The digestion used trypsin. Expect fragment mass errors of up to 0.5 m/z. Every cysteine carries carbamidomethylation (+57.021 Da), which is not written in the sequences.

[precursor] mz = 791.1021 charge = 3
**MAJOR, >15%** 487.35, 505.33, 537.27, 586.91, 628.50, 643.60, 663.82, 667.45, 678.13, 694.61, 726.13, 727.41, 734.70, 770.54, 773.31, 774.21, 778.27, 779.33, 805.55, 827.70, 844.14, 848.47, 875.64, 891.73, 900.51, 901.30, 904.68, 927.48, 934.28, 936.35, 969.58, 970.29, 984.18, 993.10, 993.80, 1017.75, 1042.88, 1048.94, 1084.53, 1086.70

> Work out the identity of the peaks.
487.35 [y5-H2O]; 505.33 [y5]; 667.45 [b7-H2O]; 678.13 [b13 2+]; 694.61 [y13 2+]; 734.70 [b14 2+]; 770.54 [a8]; 805.55 [y8]; 827.70 [b16 2+]; 844.14 [y16 2+]; 875.64 [b17-H2O 2+]; 891.73 [y17-H2O 2+]; 900.51 [y17 2+]; 904.68 [y9]; 934.28 [b18 2+]; 936.35 [y18 2+]; 969.58 [b19 2+]; 993.10 [y19 2+]; 1017.75 [y10]; 1042.88 [y20 2+]; 1048.94 [b21 2+]

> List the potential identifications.
1. SSLVNAILGEDRVIVSNVAGTTR 99%

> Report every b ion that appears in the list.
b13, b14, b16, b18, b19 and b21.

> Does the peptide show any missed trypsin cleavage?
Cleavage was missed after R12, for a total of 1.

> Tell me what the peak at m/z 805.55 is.
Ion: y8. m/z: 805.55. Corresponds to the last 8 residues (SNVAGTTR), charge 1+.

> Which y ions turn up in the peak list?
y5, y8, y9, y10, y13, y16, y17, y18, y19 and y20.